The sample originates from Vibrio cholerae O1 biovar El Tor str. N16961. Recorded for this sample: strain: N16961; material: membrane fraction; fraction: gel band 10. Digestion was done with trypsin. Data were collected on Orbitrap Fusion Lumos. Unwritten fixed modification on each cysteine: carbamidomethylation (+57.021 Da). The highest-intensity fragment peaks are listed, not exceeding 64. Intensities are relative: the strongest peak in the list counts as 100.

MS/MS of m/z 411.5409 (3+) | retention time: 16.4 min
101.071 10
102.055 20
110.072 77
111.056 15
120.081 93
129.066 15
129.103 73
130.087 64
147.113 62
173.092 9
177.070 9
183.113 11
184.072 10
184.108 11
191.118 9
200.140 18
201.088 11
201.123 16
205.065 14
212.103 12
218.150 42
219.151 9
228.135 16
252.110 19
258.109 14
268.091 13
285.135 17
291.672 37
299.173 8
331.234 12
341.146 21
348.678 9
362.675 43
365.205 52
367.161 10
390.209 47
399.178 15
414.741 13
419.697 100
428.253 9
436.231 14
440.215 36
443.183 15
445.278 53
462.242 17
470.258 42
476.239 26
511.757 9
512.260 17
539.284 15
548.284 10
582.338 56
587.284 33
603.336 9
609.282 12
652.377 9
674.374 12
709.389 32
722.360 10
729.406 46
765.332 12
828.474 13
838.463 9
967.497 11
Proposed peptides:
#1 M[Oxidation]GAEVFHNLAK (prob. 99%)
Mods: oxidation on M1; Monoisotopic mass: 1231.6019 Da; Error: -0.9 ppm; Backbone bonds with an ion: 8 of 10; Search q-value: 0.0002; Source protein: Enolase (eno, Q9KPC5); Location: 185-195; Protein's organism: Vibrio cholerae; Observed mass: 1231.601 Da; Order not fixed by the main ion series: M1-G2, A3-E4
Peak assignments:
147.113 y1
218.150 y2
331.234 y3
445.278 y4
582.338 y5
291.672 y5++
729.406 y6
365.205 y6++
828.474 y7
414.741 y7++
205.065 b2
129.103 y1-H2O
130.087 y1-NH3
200.140 y2-H2O
201.123 y2-NH3
428.253 y4-NH3
470.258 y8-H2O++
212.103 b3-CH4SO
341.146 b4-CH4SO
440.215 b5-CH4SO
587.284 b6-CH4SO
443.183 b8-NH3++
177.070 a2
390.209 precursor-CH4SO+++
101.071 internal GA-CO
129.066 internal GA
173.092 internal AE-CO
201.088 internal AE
228.135 internal NL
252.110 internal HN
258.109 internal GAE
285.135 internal FH
299.173 internal NLA
399.178 internal FHN
436.231 internal HNLA
512.260 internal FHNL
102.055 imm(E)
110.072 imm(H)
120.081 imm(F)